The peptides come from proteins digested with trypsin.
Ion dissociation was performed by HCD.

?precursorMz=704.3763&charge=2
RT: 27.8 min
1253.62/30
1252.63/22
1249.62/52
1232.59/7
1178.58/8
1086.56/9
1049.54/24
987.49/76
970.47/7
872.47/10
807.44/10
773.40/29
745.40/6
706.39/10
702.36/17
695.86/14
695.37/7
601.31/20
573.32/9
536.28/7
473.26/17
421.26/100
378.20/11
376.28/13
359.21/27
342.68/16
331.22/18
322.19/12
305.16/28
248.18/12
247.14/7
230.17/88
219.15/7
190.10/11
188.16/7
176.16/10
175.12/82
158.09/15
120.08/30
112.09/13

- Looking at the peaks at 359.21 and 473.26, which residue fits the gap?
  The spacing comes out at 114.05. That corresponds to asparagine (N), residue mass 114.04.

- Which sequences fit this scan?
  {"[+229.1629]-ENQTAVDVFR": "high, 99%"}

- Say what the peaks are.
  immonium R-NH3 = 112.09, immonium F = 120.08, y1-NH3 = 158.09, y1 = 175.12, internal VF-CO = 219.15, tag ion = 230.17, internal VF = 247.14, y2-NH3 = 305.16, y2 = 322.19, a1 = 331.22, b1 = 359.21, y3 = 421.26, b2 = 473.26, y4 = 536.28, a3 = 573.32, b3 = 601.31, precursor-H2O++ = 695.37, precursor-NH3++ = 695.86, b4 = 702.36, y6 = 706.39, a5 = 745.40, b5 = 773.40, y7 = 807.44, b6 = 872.47, b7-NH3 = 970.47, b7 = 987.49, y9 = 1049.54, b8 = 1086.56

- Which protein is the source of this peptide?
  GTP-binding protein Rheb (RHEB, Q15382), residues 152 to 161.

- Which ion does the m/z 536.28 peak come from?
  m/z 536.28 is assigned as y4, that is, the last 4 residues (DVFR), charge 1+.

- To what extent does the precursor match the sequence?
  That is an error of +1.7 ppm, since the calculated m/z is 704.3751.

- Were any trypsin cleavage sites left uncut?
  It has none.